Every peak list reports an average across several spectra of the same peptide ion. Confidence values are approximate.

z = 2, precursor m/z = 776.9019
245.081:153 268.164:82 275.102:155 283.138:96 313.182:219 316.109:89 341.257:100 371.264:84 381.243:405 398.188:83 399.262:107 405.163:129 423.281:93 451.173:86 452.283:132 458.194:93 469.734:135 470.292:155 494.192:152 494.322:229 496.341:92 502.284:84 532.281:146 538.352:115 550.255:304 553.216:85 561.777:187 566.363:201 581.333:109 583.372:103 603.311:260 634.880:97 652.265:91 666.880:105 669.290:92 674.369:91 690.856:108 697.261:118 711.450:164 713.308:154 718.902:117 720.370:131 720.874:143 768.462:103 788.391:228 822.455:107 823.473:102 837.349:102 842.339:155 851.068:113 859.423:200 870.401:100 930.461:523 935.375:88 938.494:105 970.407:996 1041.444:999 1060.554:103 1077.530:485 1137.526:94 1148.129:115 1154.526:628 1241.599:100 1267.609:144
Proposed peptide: ATIILAGAEYGSGSSR
Reliability: high, 99%
Modified residues: none
Molecular formula: C66H109N19O24
Share of listed intensity explained: 43%
Cleavages seen: 9 of 15
Residues whose order the peaks leave open: A1-T2, G7-A8, S12-R16
Annotated peaks:
- 268.164: b3-H2O+
- 313.182: int(LAGA)
- 371.264: a4+
- 381.243: b4-H2O+
- 399.262: b4+
- 494.322: b5-H2O+
- 550.255: y6+
- 583.372: b6+
- 690.856: y14++
- 713.308: y7+
- 822.455: b9-H2O+
- 842.339: y8+
- 970.407: y10+
- 1041.444: y11+
- 1060.554: b11+
- 1154.526: y12+
- 1267.609: y13+

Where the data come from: Source species: Zea mays. Acquired with CID fragmentation.